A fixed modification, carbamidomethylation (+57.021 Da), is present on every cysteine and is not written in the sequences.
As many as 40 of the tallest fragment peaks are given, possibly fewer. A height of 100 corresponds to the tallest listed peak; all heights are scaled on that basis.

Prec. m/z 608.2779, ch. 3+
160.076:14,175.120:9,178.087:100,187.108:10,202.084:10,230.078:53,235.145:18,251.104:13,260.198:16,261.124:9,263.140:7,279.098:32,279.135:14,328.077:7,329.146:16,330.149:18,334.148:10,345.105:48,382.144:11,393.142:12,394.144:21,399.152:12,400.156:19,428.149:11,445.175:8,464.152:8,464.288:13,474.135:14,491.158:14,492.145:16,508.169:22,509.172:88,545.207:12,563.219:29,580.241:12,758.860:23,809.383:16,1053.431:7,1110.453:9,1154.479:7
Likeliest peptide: (+42.01)-YTFDREENFDGFLK
Probability correct: 0.40
Close rivals: something unlisted, 0.60
Observed mass: 1821.812 Da
Fragment ions: 178.087 = a1 | 260.198 = y2 | 279.135 = a2 | 464.288 = y4 | 758.860 = y12++ | 809.383 = y13++

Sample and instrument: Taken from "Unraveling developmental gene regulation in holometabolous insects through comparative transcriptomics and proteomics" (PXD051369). The sample was prepared from Bombyx mori. Conditions of this sample: material: whole animal; time: pupa, day 3 post-pupation; stage: pupa. Protease: trypsin. Measured on Orbitrap Exploris 480 (HCD).